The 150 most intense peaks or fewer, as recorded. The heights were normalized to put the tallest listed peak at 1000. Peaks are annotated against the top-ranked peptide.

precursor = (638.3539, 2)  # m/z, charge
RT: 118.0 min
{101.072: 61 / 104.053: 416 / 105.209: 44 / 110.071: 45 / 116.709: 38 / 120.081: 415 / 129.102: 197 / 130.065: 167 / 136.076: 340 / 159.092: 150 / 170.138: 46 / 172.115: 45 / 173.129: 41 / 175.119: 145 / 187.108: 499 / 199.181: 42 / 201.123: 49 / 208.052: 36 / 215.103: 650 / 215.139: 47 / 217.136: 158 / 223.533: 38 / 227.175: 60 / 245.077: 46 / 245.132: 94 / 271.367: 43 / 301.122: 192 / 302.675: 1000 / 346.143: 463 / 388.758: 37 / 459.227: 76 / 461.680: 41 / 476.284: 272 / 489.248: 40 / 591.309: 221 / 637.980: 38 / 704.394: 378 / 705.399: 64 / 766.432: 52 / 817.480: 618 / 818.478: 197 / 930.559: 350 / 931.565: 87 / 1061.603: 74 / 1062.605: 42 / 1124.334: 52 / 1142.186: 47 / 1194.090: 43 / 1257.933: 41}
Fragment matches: y1 175.119; y4 476.284; y5 591.309; y6 704.394; y7 817.480; y8 930.559; y9 1061.603; b2 215.103; b3 346.143; b4 459.227; a2 187.108; internal SI-CO 173.129; internal IL-CO 199.181; internal SI 201.123; internal IT 215.139; internal MI-CO 217.136; internal IL 227.175; internal MI 245.132; M immonium 104.053; y6 iso1 705.399; y7 iso1 818.478; y8 iso1 931.565; y9 iso1 1062.605
Proposed peptide: DVMILLDSITR
Estimated confidence: 99%
Mods: none
Elemental formula: C55H98N14O18S
Theoretical neutral mass: 1274.6904 Da
Error: +2.2 ppm
Share of listed intensity explained: 60%
Bond coverage: 7 of 10
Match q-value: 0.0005
Precursor neutral mass: 1274.693 Da
Order not shown by the fragments: D1-V2, S8-T10

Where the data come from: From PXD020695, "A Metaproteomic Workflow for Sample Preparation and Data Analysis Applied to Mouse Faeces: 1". Conditions of this sample: organism: mouse gut metagenome; material: faeces. Proteolysis was carried out with trypsin. The peptide ions were fragmented by HCD; the mass spectrometer was Q Exactive HF.